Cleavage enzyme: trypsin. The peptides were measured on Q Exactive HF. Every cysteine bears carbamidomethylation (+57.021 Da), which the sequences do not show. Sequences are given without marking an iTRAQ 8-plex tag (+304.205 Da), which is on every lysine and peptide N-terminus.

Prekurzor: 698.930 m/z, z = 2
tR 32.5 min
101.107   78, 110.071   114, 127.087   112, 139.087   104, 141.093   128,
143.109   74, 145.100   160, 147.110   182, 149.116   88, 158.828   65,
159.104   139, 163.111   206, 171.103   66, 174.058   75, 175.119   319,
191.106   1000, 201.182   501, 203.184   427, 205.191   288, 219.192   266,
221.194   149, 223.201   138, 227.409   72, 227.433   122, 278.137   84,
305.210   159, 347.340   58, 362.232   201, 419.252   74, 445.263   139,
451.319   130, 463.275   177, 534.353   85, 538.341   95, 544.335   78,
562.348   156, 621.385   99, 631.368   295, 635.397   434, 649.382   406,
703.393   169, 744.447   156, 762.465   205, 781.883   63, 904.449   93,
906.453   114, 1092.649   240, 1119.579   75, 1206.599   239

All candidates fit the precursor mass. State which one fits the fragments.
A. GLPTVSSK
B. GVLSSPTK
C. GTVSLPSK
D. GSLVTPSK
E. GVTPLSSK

C.

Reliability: high
Fragment annotation:
ion	m/z
whole tag	305.210
b1	362.232
b2-H2O	445.263
y1	451.319
b2	463.275
a3	534.353
y2	538.341
b3-H2O	544.335
b3	562.348
a4	621.385
b4-H2O	631.368
y3	635.397
b4	649.382
b5-H2O	744.447
b5	762.465